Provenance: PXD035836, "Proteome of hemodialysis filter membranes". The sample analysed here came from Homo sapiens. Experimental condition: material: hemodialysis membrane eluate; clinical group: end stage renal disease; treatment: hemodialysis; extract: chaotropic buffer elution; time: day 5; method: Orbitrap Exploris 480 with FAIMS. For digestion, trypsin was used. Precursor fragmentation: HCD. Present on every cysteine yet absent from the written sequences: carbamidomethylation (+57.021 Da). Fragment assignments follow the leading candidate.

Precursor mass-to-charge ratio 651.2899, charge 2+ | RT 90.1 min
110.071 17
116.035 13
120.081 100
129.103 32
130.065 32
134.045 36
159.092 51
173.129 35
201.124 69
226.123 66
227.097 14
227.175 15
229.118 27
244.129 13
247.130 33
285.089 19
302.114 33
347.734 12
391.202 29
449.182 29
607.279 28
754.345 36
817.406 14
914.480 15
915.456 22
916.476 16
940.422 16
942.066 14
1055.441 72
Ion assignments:
116.035 → y1-H2O
120.081 → immonium F
134.045 → y1
159.092 → immonium W
226.123 → b2-H2O
229.118 → y2-H2O
244.129 → b2
247.130 → y2
302.114 → WD internal
391.202 → b3
449.182 → FWD internal
607.279 → b5
754.345 → b6
940.422 → b7
1055.441 → b8
Rank 1: DKFSEFWDLD
How sure: 0.99
Other candidates: nothing close
Monoisotopic mass: 1300.5612 Da
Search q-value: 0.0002
Taxon: Homo sapiens
Precursor neutral mass: 1300.565 Da
Termini: one end was not made by the enzyme
Residues whose order the peaks leave open: D1-K2, S4-E5